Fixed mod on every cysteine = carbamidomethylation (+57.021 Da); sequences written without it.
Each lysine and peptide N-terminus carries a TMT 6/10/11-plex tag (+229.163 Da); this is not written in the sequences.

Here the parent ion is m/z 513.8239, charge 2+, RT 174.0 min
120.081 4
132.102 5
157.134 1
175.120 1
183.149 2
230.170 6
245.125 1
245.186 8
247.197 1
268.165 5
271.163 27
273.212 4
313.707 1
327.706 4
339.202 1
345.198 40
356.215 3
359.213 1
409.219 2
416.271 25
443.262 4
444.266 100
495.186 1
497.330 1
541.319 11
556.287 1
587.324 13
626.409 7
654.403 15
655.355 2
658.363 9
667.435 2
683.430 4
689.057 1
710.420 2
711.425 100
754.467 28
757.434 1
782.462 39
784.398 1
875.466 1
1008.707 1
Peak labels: {"132.102": "y1", "230.170": "intact tag", "245.186": "y2", "268.165": "internal PIG", "339.202": "internal PIGA", "345.198": "b1", "416.271": "a2", "444.266": "b2", "541.319": "b3", "626.409": "a4", "654.403": "b4", "683.430": "a5", "711.425": "b5", "754.467": "a6", "782.462": "b6"}
Shortlist: {"DVPIGAII": "very strong"}
Mods: only the fixed ones
Molecular formula: C45[13C]4H84N9[15N]O13
Theoretical neutral mass: 1025.6324 Da
Intensity explained: 81%
Backbone bonds with an ion: 7 of 7
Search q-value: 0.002
Protein match: Dihydrolipoyllysine-residue acetyltransferase component of pyruvate dehydrogenase complex, mitochondrial (DLAT, P10515)
Location: 156-163
Taxon: Homo sapiens
Neutral mass: 1025.633 Da
Order taken from the database: none

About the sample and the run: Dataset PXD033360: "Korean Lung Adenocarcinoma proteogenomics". Species of origin: Homo sapiens. The sample: material: lung tissue; clinical group: never-smoker lung adenocarcinoma without EGFR or ALK alteration; extract: tryptic peptides, high-pH reversed-phase fraction, global proteome; fraction: 15. The peptides result from digestion with trypsin. MS/MS on Q Exactive, fragmentation by HCD.